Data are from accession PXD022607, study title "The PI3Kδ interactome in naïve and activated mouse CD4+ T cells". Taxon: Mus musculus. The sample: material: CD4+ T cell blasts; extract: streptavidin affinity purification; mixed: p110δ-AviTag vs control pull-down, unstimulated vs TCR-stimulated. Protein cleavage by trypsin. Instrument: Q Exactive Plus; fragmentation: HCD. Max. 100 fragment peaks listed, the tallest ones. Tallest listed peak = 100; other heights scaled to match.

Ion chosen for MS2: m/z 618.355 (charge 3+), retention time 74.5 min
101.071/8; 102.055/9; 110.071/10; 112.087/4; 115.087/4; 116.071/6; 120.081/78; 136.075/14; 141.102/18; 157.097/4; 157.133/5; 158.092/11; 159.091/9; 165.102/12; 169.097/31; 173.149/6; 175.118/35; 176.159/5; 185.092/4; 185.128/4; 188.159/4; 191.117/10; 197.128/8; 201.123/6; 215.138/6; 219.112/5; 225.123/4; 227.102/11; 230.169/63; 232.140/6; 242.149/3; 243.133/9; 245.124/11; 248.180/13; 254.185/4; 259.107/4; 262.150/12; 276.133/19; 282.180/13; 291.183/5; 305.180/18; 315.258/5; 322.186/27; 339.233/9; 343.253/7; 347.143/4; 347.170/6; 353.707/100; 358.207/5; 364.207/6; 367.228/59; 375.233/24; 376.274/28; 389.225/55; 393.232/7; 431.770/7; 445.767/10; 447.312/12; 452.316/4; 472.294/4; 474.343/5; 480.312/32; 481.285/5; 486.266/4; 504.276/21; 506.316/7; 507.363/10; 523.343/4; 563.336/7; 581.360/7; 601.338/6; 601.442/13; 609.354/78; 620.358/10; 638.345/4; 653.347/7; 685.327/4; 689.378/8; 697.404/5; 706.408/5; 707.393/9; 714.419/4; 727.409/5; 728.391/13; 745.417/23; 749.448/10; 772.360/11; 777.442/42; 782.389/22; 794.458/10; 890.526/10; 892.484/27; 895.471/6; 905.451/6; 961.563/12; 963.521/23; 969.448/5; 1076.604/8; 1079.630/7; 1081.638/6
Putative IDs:
* (+229.16)-HLEPALAFQLELSR | 99%
PTMs: a TMT 6/10/11-plex tag on the N-terminus
Chemical formula: C82[13C]4H138N21[15N]O23
Bond coverage: 12 of 13
Neutral mass: 1852.043 Da
Residues the ladder does not order: Q9-L10
Ions assigned:
101.071 imm. Q
102.055 imm. E
110.071 imm. H
112.087 imm. R-NH3
120.081 imm. F
141.102 int(PA-CO)
157.133 int(AL-CO)
158.092 y1-NH3+
169.097 int(PA)
175.118 y1+
185.128 int(AL)
191.117 int(AF-CO)
201.123 int(LS)
215.138 int(LE-CO)
219.112 int(AF)
225.123 int(LE-H2O)
227.102 int(EP)
230.169 whole tag
242.149 int(QL)
243.133 int(LE)
245.124 y2-NH3+
262.150 y2+
276.133 int(FQ)
282.180 int(PAL)
305.180 b3++
339.233 a1+
347.170 int(AFQ)
353.707 b4++
358.207 y3-NH3+
364.207 y6-H2O++
367.228 b1+
375.233 y3+
389.225 b5++
445.767 b6++
452.316 a2+
480.312 b2+
481.285 b7++
486.266 y4-H2O+
504.276 y4+
581.360 a3+
609.354 b3+
706.408 b4+
727.409 y6-H2O+
728.391 y6-NH3+
745.417 y6+
749.448 a5+
777.442 b5+
890.526 b6+
892.484 y7+
961.563 b7+
963.521 y8+
1076.604 y9+